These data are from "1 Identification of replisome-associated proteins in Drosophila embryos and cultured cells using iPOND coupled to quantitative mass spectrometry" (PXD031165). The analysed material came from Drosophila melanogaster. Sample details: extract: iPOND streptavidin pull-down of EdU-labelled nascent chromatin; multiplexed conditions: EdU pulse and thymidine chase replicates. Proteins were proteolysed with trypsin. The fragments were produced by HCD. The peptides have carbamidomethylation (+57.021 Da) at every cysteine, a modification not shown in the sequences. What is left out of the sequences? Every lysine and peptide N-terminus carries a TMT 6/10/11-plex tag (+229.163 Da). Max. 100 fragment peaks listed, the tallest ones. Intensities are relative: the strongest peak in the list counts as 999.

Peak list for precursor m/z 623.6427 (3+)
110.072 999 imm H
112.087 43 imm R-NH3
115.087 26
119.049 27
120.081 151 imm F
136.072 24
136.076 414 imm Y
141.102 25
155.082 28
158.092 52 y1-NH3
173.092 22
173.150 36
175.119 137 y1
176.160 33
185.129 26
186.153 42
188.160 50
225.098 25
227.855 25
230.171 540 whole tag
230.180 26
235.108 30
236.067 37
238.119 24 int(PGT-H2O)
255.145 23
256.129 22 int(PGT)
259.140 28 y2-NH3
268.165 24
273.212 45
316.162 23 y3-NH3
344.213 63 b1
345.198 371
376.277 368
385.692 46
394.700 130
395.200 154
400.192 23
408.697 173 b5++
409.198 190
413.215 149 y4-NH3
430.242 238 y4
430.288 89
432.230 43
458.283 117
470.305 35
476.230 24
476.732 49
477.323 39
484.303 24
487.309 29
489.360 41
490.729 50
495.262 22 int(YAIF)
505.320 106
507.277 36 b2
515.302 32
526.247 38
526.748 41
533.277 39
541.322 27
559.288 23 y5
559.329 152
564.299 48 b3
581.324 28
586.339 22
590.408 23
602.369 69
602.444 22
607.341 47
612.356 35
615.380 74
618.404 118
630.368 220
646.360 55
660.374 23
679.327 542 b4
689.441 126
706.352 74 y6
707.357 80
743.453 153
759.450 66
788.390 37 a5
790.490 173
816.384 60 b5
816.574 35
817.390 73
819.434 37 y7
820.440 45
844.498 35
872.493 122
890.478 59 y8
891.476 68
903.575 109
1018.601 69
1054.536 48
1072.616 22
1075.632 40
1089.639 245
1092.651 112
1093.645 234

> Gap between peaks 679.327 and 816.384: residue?
For a gap of 137.057, the match is histidine (H), with residue mass 137.059.

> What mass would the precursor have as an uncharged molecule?
1867.906 Da, obtained as 3 × (m/z − 1.00728).

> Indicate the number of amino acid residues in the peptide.
Its length is 14 residues.

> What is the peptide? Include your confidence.
NYGDHYAIFEPGTR
Probability: 99%
Other candidates: none close

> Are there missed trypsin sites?
No missed sites.

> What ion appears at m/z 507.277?
m/z 507.277 corresponds to b2, i.e. the first 2 residues (NY), charge 1+.

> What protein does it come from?
Isocitrate dehydrogenase (NAD(+)) 3 non-catalytic subunit gamma, isoform A (Idh3g, Q8MT18), residues 301 to 314.